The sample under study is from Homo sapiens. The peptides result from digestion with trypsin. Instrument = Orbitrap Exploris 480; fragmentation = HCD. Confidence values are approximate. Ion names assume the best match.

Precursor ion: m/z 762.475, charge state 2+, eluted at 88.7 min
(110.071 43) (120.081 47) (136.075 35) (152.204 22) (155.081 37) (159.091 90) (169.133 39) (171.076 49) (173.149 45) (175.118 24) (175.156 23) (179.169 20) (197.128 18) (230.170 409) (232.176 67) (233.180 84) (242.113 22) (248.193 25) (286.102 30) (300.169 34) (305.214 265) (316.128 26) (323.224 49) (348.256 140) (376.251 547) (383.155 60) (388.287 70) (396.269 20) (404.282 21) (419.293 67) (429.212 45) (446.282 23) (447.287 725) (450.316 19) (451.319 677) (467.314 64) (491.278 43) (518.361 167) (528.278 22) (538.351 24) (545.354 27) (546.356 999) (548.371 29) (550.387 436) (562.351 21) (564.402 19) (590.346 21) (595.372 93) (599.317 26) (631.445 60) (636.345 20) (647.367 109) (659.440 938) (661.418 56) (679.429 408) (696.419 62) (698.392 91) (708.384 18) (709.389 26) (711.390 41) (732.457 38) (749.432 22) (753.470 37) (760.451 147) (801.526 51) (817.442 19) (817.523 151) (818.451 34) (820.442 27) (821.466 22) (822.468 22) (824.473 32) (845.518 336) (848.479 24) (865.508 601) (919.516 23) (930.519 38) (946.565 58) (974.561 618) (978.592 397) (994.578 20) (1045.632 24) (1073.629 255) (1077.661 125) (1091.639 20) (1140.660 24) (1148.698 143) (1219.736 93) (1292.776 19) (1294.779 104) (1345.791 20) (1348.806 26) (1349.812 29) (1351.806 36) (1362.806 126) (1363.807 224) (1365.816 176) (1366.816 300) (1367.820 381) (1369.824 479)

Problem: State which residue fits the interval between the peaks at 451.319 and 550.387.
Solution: The residue matching the gap of 99.068 is valine (V), residue mass 99.068.

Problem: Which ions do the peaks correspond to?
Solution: 546.356 b3; 659.440 b4; 447.287 b2; 451.319 y1; 974.561 b6; 865.508 y4; 376.251 b1; 550.387 y2; 679.429 y3; 978.592 y5; 845.518 b5; 305.214 cleaved tag; 1073.629 b7; 518.361 a3; 817.523 a5; 1148.698 y7; 348.256 a1; 1077.661 y6; 159.091 imm(W); 419.293 a2; 631.445 a4; 946.565 a6; 661.418 y3-H2O; 429.212 int. LWE; 753.470 precursor-H2O^2+; 300.169 int. LW; 316.128 int. WE; 848.479 y4-NH3; 1045.632 a7; 528.278 int. VLWE

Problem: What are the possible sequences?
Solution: (tmtpro)-AAVLWEVK(tmtpro) (confident, 99%)

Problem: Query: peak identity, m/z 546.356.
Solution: That's b3 at m/z 546.356, in other words the first 3 residues (AAV), charge 1+.

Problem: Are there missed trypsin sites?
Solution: No, none.

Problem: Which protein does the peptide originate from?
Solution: All-trans-retinol dehydrogenase [NAD(+)] ADH1B (ADH1B, P00325), residues 12 to 19.

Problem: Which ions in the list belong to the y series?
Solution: y1, y2, y3, y4, y5, y6 and y7.